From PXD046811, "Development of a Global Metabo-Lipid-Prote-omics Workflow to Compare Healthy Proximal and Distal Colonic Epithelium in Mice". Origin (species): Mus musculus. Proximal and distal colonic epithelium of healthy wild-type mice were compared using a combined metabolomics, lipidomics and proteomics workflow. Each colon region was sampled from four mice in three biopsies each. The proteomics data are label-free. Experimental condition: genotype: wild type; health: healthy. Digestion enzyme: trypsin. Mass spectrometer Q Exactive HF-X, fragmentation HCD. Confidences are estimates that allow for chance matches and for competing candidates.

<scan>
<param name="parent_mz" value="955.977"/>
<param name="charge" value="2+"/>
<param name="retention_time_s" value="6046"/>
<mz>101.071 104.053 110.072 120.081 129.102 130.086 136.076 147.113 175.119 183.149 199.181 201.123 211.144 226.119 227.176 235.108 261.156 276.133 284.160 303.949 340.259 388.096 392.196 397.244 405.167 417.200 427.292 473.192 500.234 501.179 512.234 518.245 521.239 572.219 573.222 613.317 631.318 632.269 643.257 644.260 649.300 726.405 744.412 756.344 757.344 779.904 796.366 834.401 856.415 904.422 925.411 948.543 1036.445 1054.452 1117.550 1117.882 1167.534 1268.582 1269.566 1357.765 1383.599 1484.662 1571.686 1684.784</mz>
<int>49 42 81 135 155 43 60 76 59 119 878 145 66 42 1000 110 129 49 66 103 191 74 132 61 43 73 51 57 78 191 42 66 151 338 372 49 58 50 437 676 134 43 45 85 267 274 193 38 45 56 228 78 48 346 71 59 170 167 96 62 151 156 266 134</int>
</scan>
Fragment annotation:
m/z 227.176: b2
m/z 199.181: a2
m/z 1054.452: y8
m/z 1571.686: y13
m/z 925.411: y7
m/z 796.366: y6
m/z 340.259: b3
m/z 1167.534: y9
m/z 1268.582: y10
m/z 1484.662: y12
m/z 129.102: y1-H2O
m/z 1383.599: y11
m/z 521.239: y4
m/z 201.123: int. LS
m/z 120.081: imm(F)
m/z 1684.784: y14
m/z 649.300: y5
m/z 392.196: y3
m/z 261.156: y2
m/z 147.113: y1
m/z 417.200: int. LSTD
m/z 427.292: b4
m/z 632.269: y5-NH3
m/z 276.133: int. FQ
m/z 101.071: imm(Q)
m/z 1036.445: y8-H2O
m/z 744.412: b7
m/z 130.086: y1-NH3
m/z 726.405: b7-H2O
m/z 104.053: imm(M)
Likeliest peptide: LILSTDTLEEFQEMNK, probability 99%
PTMs: none
Matched intensity: 55%
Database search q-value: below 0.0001
Neutral mass: 1909.939 Da
Residues whose order the peaks leave open: none